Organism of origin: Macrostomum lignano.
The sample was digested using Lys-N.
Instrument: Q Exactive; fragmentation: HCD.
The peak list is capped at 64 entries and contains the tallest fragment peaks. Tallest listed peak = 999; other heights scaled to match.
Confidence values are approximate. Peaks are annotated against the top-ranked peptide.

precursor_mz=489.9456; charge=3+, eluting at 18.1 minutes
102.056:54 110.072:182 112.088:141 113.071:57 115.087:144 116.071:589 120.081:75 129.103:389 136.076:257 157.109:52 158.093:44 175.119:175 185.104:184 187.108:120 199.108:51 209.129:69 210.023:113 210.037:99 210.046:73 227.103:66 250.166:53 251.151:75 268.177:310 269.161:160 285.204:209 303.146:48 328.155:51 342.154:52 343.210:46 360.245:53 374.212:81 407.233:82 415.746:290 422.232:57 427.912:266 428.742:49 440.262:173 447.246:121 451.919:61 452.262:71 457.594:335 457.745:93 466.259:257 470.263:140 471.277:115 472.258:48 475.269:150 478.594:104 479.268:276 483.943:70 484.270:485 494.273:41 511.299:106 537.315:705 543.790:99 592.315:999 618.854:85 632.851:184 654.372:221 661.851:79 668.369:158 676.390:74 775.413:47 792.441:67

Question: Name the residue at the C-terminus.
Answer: Proline, i.e. P.

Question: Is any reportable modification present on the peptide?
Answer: No, there is none to report.

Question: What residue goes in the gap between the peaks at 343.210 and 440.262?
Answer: The interval measures 97.052 and matches proline (P), residue mass 97.053.

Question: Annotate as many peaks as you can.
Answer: 116.071 [y1 +P]; 187.108 [y2 +A]; 343.210 [y3 +R]; 440.262 [y4 +P]; 537.315 [y5 +P]; 269.161 [y5 2+]; 428.742 [y7 2+ +YR]; 479.268 [y8 2+ +T]; 543.790 [y9 2+ +E]; 592.315 [y10 2+ +P]; 447.246 [y11 3+ +R]; 285.204 [b2 +KR]; 511.299 [b4 +PE]; 775.413 [b6 +TY]; 466.259 [b7 2+ +R]; 676.390 [y6-NH3]; 470.263 [y8-H2O 2+]; 661.851 [y11-NH3 2+]; 268.177 [b2-NH3]; 494.273 [b4-NH3]; 457.745 [b7-NH3 2+]; 632.851 [b10-NH3 2+]; 668.369 [b11-NH3 2+]; 483.943 [precursor-H2O 3+]; 484.270 [precursor-NH3 3+]; 199.108 [internal PE-CO]; 227.103 [internal PE]; 102.056 [imm. E]; 112.088 [imm. R-NH3]; 136.076 [imm. Y]

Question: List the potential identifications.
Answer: KRPETYRPPRAP
Assignment confidence: 99%